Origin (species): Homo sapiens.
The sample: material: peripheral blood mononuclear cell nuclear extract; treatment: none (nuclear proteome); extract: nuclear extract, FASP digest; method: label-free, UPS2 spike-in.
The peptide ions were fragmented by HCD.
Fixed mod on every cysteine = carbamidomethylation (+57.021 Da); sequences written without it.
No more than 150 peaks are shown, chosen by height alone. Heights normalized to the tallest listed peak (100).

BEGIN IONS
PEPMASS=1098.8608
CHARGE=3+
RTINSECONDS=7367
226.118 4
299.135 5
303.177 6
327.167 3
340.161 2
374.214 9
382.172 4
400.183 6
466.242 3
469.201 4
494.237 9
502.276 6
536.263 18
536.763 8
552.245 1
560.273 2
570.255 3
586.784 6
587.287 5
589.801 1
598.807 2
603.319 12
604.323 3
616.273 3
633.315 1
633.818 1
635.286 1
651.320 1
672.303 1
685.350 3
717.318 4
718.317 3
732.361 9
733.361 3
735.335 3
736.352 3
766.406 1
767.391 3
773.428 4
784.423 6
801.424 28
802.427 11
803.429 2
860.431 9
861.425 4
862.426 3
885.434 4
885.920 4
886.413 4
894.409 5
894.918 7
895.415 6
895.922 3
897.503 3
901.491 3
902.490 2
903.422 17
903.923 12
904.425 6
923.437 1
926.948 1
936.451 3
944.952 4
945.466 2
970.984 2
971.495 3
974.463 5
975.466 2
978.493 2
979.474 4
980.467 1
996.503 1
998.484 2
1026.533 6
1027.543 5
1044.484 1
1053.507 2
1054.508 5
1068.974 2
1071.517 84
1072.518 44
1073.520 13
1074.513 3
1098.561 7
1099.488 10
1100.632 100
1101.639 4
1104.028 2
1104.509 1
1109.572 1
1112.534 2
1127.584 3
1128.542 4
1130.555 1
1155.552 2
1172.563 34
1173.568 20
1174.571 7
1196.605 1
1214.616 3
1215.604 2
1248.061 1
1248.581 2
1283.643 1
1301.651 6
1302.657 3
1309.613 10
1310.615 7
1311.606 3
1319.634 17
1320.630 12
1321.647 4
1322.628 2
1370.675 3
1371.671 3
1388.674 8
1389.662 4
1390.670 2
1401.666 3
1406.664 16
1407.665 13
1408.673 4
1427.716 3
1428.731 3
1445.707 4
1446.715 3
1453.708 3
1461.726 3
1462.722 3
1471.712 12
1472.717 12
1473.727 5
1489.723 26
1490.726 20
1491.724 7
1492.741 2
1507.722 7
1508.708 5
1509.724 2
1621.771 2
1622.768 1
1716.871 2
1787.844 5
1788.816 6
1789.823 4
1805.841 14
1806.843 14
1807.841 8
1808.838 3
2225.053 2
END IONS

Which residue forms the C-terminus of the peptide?
Arginine (R)

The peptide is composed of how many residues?
The peptide has 31 residues.

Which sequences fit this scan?
AAVDHPPLPQTSSSTPSNTSFTPNQETQAQR
Assignment confidence: 0.99

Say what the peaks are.
mz,ion
1071.517,y9
1072.518,y9 13C
1172.563,y10
801.424,b8
1489.723,b15
1490.726,b15 13C
1173.568,y10 13C
536.263,y9^2
903.422,y16^2
1319.634,y11
1406.664,y12
1806.843,y16 13C
1805.841,y16
1073.520,y9 13C2
1407.665,y12 13C
1471.712,b15-H2O
903.923,y16^2 13C
1472.717,b15-H2O 13C
603.319,y5
1320.630,y11 13C
802.427,b8 13C
374.214,y3
732.361,y6
494.237,b5
860.431,y7
1807.841,y16 13C2
1388.674,b14
536.763,y9^2 13C
1491.724,b15 13C2
1174.571,y10 13C2
1507.722,y13
894.918,y16-NH3^2
400.183,internal-TPSN
1301.651,b13
904.425,y16^2 13C2
1026.533,b10
502.276,y4
586.784,y10^2
1788.816,y16-NH3
303.177,y2
895.415,y16-NH3^2 13C
974.463,y8
1473.727,b15-H2O 13C2
1787.844,b18
299.135,internal-PSN
587.287,y10^2 13C
1027.543,b10 13C
894.409,y16-H2O^2
1408.673,y12 13C2
469.201,internal-PNQE
979.474,b20-H2O^2
885.434,b18-H2O^2
226.118,internal-PQ
944.952,b19^2
1789.823,y16-NH3 13C
885.920,b18-NH3^2
773.428,a8
1127.584,b11
570.255,internal-PNQET
736.352,b15-H2O^2
1462.722,a15 13C
1461.726,a15
1808.838,y16 13C3
895.922,y16-NH3^2 13C2
604.323,y5 13C
466.242,a5
1302.657,b13 13C
936.451,b19-NH3^2
1371.671,b14-H2O 13C
327.167,internal-PQT
1370.675,b14-H2O
1214.616,b12
733.361,y6 13C
975.466,y8 13C
1621.771,y14
1104.028,b22-NH3^2
1053.507,y9-H2O
1112.534,b22^2
598.807,b12-H2O^2
803.429,b8 13C2
340.161,internal-PNQ
1283.643,b13-H2O
1109.572,b11-H2O
651.320,b13^2
1196.605,b12-H2O
1622.768,y14 13C